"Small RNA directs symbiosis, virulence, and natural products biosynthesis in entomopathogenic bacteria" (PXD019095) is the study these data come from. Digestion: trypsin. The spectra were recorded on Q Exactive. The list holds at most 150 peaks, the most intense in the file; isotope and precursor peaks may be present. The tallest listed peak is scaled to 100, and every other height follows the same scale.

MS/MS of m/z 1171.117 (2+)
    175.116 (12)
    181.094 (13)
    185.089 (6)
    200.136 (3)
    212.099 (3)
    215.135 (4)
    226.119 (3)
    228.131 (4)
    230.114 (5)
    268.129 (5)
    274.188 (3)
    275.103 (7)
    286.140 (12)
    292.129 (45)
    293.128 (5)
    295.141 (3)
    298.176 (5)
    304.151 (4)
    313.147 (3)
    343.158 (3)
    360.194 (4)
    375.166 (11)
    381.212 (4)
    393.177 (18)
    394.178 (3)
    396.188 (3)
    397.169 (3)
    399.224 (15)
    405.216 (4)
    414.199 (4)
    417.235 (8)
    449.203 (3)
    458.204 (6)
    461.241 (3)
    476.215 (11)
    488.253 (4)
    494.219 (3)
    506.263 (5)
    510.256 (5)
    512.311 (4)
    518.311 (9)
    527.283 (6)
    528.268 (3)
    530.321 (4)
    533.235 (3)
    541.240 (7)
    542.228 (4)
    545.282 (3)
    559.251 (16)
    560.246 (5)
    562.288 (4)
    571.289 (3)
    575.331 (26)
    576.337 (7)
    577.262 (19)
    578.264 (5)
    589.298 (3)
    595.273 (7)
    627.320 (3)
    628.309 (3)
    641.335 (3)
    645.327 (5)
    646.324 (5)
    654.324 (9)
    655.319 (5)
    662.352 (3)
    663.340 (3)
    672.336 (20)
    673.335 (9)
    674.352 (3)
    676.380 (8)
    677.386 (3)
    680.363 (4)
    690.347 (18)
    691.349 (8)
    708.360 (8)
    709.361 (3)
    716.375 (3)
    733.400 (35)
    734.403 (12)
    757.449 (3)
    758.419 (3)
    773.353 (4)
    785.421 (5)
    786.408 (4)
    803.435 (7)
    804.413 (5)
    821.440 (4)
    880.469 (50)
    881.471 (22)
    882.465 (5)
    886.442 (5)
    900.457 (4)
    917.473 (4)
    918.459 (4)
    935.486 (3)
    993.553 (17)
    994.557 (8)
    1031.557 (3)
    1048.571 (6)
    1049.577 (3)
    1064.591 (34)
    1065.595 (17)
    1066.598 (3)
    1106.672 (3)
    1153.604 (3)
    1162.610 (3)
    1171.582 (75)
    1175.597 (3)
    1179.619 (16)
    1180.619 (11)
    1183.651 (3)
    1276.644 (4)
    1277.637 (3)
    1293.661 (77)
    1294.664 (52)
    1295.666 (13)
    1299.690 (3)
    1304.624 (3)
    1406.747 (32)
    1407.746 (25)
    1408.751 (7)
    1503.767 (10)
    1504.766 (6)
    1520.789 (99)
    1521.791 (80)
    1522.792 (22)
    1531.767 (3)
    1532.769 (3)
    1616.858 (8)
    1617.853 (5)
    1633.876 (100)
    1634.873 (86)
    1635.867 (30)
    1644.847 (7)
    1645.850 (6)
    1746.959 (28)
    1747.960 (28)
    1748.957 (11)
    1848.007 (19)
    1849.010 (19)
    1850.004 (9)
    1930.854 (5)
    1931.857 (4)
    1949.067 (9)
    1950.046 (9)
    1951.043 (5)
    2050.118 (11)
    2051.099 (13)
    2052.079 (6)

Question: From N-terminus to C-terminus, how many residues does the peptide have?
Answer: The peptide is 21 residues long.

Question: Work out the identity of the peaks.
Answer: 1633.876 -> y15; 1520.789 -> y14; 1634.873 -> y15 iso1; 1521.791 -> y14 iso1; 1293.661 -> y12; 1294.664 -> y12 iso1; 880.469 -> y8; 292.129 -> b2; 733.400 -> y7; 1064.591 -> y10; 1406.747 -> y13; 1635.867 -> y15 iso2; 1747.960 -> y16 iso1; 1746.959 -> y16; 575.331 -> y5; 1407.746 -> y13 iso1; 881.471 -> y8 iso1; 1522.792 -> y14 iso2; 1849.010 -> y17 iso1; 577.262 -> b5-H2O; 1848.007 -> y17; 393.177 -> b3; 690.347 -> b6-H2O; 1065.595 -> y10 iso1; 993.553 -> y9; 1179.619 -> y11; 2051.099 -> y19 iso1; 1295.666 -> y12 iso2; 286.140 -> internal-TTT-H2O; 734.403 -> y7 iso1; 476.215 -> b4-H2O; 1180.619 -> y11 iso1; 375.166 -> b3-H2O; 2050.118 -> y19; 1748.957 -> y16 iso2; 1503.767 -> y14-NH3; 1950.046 -> y18 iso1; 518.311 -> y4; 1949.067 -> y18; 1850.004 -> y17 iso2; 708.360 -> b6; 676.380 -> y6; 691.349 -> b6-H2O iso1; 417.235 -> internal-TTTI; 1616.858 -> y15-NH3; 994.557 -> y9 iso1; 275.103 -> b2-NH3; 576.337 -> y5 iso1; 803.435 -> b7-H2O; 595.273 -> b5; 1408.751 -> y13 iso2; 2052.079 -> y19 iso2; 1048.571 -> b9; 1504.766 -> y14-NH3 iso1; 293.128 -> b2 iso1; 230.114 -> internal-QT; 578.264 -> b5-H2O iso1; 1617.853 -> y15-NH3 iso1; 882.465 -> y8 iso2; 804.413 -> b7-NH3; 1951.043 -> y18 iso2; 680.363 -> a6; 304.151 -> internal-TTT; 1276.644 -> y12-NH3; 414.199 -> internal-INDA; 228.131 -> internal-IN; 821.440 -> b7; 215.135 -> internal-TI; 918.459 -> b8-NH3; 917.473 -> b8-H2O; 1066.598 -> y10 iso2; 1162.610 -> b10; 274.188 -> y2; 1049.577 -> b9 iso1; 212.099 -> internal-QT-H2O; 1277.637 -> y12-NH3 iso1; 709.361 -> b6 iso1; 394.178 -> b3 iso1; 716.375 -> y7-NH3; 313.147 -> internal-GTGP; 677.386 -> y6 iso1; 200.136 -> internal-IN-CO; 343.158 -> internal-IND; 935.486 -> b8

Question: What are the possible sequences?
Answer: YQTTTIININDAIFGTGPFVR
Match confidence: near certain
Alternatives: none found